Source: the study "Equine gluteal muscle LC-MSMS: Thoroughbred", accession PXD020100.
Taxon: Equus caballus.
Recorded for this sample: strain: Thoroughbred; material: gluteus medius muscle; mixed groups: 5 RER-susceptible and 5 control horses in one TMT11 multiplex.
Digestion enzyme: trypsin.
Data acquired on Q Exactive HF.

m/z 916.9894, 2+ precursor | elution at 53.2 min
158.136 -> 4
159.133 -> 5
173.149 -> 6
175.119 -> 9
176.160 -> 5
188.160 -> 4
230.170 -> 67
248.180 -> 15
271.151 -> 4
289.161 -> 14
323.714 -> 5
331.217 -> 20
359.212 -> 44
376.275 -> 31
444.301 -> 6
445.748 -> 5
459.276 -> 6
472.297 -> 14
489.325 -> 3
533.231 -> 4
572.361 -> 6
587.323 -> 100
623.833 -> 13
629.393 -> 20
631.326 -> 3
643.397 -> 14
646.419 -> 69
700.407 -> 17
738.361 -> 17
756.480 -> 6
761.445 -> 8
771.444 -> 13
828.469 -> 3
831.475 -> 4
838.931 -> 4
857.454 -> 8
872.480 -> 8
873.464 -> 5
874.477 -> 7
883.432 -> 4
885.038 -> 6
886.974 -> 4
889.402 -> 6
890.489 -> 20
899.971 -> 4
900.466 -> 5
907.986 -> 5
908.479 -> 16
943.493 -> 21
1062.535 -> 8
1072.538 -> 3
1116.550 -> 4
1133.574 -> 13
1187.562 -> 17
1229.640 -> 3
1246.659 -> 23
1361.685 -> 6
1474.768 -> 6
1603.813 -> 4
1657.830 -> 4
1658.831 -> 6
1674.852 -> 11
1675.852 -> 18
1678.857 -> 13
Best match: [+229.1629]-ELDIAGDEDNRK[+229.1629]
Confidence: almost certain
Modifications: a TMT 6/10/11-plex tag on the N-terminus and a TMT 6/10/11-plex tag on K12
Chemical formula: C71[13C]8H131N19[15N]2O28
Bonds covered: 10 of 11
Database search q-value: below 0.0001
Precursor neutral mass: 1831.964 Da
Residues whose order the peaks leave open: N10-R11
Marked peaks:
mz,ion
230.170,cleaved tag
271.151,internal-NR
331.217,a1+
359.212,b1+
376.275,y1+
444.301,a2+
472.297,b2+
587.323,b3+
623.833,y9++
629.393,y3-NH3+
646.419,y3+
700.407,b4+
761.445,y4+
771.444,b5+
828.469,b6+
872.480,y5-H2O+
873.464,y5-NH3+
890.489,y5+
907.986,precursor-H2O++
908.479,precursor-NH3++
943.493,b7+
1062.535,y7+
1072.538,b8+
1116.550,y8-NH3+
1133.574,y8+
1187.562,b9+
1229.640,y9-NH3+
1246.659,y9+
1361.685,y10+
1474.768,y11+